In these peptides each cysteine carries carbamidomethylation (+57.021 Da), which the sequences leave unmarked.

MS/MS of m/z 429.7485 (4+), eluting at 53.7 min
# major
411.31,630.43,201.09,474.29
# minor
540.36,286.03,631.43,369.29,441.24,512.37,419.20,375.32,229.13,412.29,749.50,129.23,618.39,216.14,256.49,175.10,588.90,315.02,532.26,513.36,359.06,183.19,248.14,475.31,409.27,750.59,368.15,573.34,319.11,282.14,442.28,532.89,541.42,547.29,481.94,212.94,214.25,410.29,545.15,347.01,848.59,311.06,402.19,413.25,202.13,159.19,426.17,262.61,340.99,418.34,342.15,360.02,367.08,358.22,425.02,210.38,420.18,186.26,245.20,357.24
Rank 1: GRLNVLTNVMAKPFR
How sure: near certain, 99%
Lower-ranked matches: none close
Modifications: none; Monoisotopic mass: 1714.9665 Da; Precursor error: -0.9 ppm; Matched intensity: 24%; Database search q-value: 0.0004; Measured neutral mass: 1714.965 Da; Order taken from the database: G1-R2, L3-N4, P13-F14
Assigned peaks:
y1+	175.10
b2+	214.25
y6++	375.32
y3-NH3+	402.19
y3+	419.20
y3+ M+1	420.18
b4+	441.24
b4+ M+1	442.28
y8++	481.94
a5+	512.37
y9++	532.26
b5+	540.36
b5+ M+1	541.42
y4+	547.29
y10++	588.90
y5+	618.39
y6+	749.50
y6+ M+1	750.59
y7+	848.59

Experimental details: The sample was sourced from Methylorubrum extorquens PA1. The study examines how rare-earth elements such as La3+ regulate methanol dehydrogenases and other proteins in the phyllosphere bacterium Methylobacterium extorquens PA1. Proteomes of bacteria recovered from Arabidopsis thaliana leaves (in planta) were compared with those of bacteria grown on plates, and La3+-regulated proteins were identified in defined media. Recorded for this sample: strain: PA1; material: bacterial cells; setting: in planta (Arabidopsis thaliana phyllosphere). Proteolytic enzyme: trypsin. Instrument and fragmentation method: Orbitrap Fusion, HCD. Expect fragment mass errors of up to 0.5 m/z.